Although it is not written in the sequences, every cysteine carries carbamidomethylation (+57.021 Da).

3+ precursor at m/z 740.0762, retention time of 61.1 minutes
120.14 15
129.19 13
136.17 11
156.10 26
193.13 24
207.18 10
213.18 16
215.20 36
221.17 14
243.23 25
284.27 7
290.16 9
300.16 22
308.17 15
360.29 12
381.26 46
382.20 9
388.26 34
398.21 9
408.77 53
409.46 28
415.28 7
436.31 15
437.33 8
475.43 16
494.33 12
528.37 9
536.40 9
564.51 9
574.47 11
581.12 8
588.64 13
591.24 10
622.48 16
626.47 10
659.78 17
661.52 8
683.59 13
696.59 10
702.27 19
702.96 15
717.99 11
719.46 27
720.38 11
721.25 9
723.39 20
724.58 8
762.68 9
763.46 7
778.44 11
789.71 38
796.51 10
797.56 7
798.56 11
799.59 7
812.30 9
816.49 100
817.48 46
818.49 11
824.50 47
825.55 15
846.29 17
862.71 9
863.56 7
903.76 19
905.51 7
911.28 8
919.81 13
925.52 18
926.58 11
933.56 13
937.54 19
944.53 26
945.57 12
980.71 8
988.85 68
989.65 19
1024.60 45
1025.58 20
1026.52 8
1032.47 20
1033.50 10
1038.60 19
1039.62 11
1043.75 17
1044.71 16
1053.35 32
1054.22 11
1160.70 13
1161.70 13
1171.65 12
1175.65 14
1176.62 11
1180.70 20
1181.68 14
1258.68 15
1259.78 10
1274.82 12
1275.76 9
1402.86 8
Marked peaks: immonium F = 120.14, y1 = 156.10, y2 = 213.18, a2 = 215.20, b2 = 243.23, y3 = 284.27, b3 = 300.16, y7 2+ = 360.29, y4 = 381.26, y4 13C = 382.20, y8 2+ = 408.77, y5 = 494.33, b5 = 528.37, b10 2+ = 588.64, y6 = 622.48, y7 = 719.46, y7 13C = 720.38, b7 = 778.44, y14 2+ = 789.71, y8 = 816.49, y8 13C = 817.48, y15 2+ = 846.29, y16 2+ = 903.76, b16 2+ = 919.81, b8 = 925.52, y9 = 944.53, y9 13C = 945.57, y18 2+ = 988.85, b19 2+ = 1032.47, b9 = 1038.60, b9 13C = 1039.62, y19 2+ = 1053.35, b10 = 1175.65, b10 13C = 1176.62, y11 = 1180.70, y11 13C = 1181.68, b11 = 1274.82, b11 13C = 1275.76, b12 = 1402.86
Putative peptide: IEGLDIHFIHVKPPQLPAGH
Confidence in the match: 99%
Modified residues: none
Formula: C104H160N28O26
Intensity explained: 52%
Backbone bonds with an ion: 19 of 19
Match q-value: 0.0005
From protein: Epoxide hydrolase 1 (EPHX1, P07099)
Organism: Homo sapiens
Measured neutral mass: 2217.207 Da

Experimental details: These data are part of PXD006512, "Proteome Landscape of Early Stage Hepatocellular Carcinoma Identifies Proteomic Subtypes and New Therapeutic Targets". This one is from Homo sapiens. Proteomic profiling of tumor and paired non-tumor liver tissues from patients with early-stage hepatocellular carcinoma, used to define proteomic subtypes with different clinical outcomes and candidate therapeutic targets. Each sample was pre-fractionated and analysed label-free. The proteins underwent trypsin digestion. Instrument used: Orbitrap Fusion. Fragmentation used: HCD. Fragment tolerance: 0.5 m/z.